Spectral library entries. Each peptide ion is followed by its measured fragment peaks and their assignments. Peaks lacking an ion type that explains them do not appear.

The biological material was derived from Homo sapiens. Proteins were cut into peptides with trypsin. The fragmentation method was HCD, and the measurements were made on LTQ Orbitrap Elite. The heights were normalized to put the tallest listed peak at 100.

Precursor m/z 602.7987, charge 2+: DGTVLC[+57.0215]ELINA
133.043 14 imm(C(cam))
145.060 25 a2
173.056 10 b2
183.113 8 internal TV-H2O
186.087 13 y2-H2O
187.071 76 y2-NH3
201.123 13 internal TV
204.098 100 y2
215.137 9 internal EL-CO
228.134 19 internal IN
243.134 8 internal EL
246.106 10 a3
256.093 51 b3-H2O
274.099 42 b3
290.081 45 internal C[+57.0215]E
300.153 12 y3-NH3
355.162 44 b4-H2O
373.170 23 b4
403.164 82 internal LC[+57.0215]E
468.240 22 b5-H2O
486.251 20 b5
516.249 41 internal LC[+57.0215]EL
628.272 13 b6-H2O
646.290 9 b6
757.314 42 b7-H2O
775.325 25 b7
870.404 19 b8-H2O
888.417 12 b8
Reliability: 0.99